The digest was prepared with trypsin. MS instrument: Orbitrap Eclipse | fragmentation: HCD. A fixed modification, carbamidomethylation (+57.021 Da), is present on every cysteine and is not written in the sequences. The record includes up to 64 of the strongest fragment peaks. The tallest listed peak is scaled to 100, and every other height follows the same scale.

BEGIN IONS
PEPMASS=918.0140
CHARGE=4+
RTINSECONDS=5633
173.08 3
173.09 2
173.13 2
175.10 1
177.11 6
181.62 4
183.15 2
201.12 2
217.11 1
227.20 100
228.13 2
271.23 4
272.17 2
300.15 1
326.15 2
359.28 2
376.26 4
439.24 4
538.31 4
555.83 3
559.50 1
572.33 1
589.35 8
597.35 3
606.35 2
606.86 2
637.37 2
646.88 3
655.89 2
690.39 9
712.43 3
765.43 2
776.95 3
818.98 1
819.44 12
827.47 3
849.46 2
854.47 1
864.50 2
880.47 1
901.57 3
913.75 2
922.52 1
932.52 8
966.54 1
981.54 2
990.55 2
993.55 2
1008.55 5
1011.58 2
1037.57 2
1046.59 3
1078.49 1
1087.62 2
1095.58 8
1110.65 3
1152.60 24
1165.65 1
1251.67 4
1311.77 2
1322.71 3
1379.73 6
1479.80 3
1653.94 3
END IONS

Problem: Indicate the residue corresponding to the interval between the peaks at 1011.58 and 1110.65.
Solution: With a residue mass of 99.07, valine (V) matches the gap of 99.07.

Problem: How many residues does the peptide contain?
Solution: 34 amino acid residues.

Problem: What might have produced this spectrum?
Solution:
- INKKEVVEAVTVLETPPMIVVGAVGYIETPFGLR | 99%

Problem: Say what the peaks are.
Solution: 1152.60: y10, 819.44: y7, 690.39: y6, 589.35: y5, 932.52: y8, 1095.58: y9, 1379.73: y13, 1008.55: y19^2, 439.24: internal-PPMI, 1251.67: y11, 538.31: internal-PPMIV, 1110.65: b10, 597.35: b11-18^2, 555.83: b10^2, 712.43: b6, 1653.94: b15, 646.88: b12-18^2, 776.95: b14^2, 1322.71: y12, 827.47: b15^2, 1046.59: b19^2, 201.12: internal-VT, 637.37: internal-PPMIVV, 655.89: b12^2, 1087.62: b20-17^2, 1011.58: b9, 173.13: internal-VT-28, 228.13: b2, 326.15: internal-PPM, 606.86: b11^2 iso1, 606.35: b11^2, 1037.57: b19-18^2, 913.75: p-17^4, 1165.65: b33^3, 300.15: internal-VEA

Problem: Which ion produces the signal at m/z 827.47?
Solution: The signal at m/z 827.47 is annotated b15^2: the first 15 residues (INKKEVVEAVTVLET), charge 2+.